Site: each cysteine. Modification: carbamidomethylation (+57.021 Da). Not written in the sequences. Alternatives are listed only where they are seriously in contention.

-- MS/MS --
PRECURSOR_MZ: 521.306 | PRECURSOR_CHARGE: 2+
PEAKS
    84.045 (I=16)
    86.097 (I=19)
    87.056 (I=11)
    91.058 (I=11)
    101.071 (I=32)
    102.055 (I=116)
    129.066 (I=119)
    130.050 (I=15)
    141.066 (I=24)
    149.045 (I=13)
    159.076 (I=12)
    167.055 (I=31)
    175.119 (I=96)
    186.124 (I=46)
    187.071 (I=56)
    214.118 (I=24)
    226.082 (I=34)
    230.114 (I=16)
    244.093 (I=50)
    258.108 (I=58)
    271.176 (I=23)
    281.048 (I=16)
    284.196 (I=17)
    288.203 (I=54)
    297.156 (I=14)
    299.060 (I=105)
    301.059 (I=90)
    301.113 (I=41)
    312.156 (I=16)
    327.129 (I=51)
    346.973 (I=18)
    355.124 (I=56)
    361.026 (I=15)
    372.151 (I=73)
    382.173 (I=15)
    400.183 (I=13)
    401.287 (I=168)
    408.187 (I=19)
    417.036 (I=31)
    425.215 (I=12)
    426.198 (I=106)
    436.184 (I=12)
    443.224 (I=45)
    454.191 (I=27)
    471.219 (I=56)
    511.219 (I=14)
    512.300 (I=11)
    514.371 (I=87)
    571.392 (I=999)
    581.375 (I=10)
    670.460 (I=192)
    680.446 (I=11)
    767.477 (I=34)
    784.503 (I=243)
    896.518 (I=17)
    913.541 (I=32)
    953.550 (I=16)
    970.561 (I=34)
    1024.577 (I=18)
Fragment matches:
y5: 571.392
y7: 784.503
y6: 670.460
y3: 401.287
b2: 129.066
Imm-E: 102.055
y1: 175.119
y4: 514.371
b4: 372.151
b3: 258.108
b4-NH3: 355.124
b5: 471.219
int. GE: 187.071
y2: 288.203
int. EN: 244.093
int. NV-CO: 186.124
a5: 443.224
int. GEN: 301.113
y7-NH3: 767.477
y9: 970.561
int. EN-H2O: 226.082
a2: 101.071
y8: 913.541
b5-NH3: 454.191
int. NV: 214.118
y2-NH3: 271.176
Imm-L/I: 86.097
y8-NH3: 896.518
int. GIL: 284.196
Imm-E-H2O: 84.045
a3: 230.114
b6-NH3: 511.219
int. GENV: 400.183
int. GE-CO: 159.076
p-H2O^2: 512.300
Imm-N: 87.056
Candidate: AGENVGILLR - 99%
Modifications: none; Molecular formula: C45H80N14O14; Theoretical neutral mass: 1040.5978 Da; Explained intensity: 82%; Bonds covered: 9 of 9; Protein's organism: Pseudomonas aeruginosa; Neutral mass: 1040.597 Da

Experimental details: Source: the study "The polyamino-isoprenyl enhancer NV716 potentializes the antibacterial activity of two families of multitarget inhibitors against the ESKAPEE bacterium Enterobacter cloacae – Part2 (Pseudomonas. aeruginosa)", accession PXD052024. Derived from Pseudomonas aeruginosa BWHPSA046. Recorded for this sample: strain: PAO1; material: total cell lysate; extract: streptavidin enrichment of desthiobiotin-clicked proteins. The protein sample was treated with trypsin for digestion. Acquired on Q Exactive Plus. Fragments with a clear isotope pattern were recalculated as singly charged ions.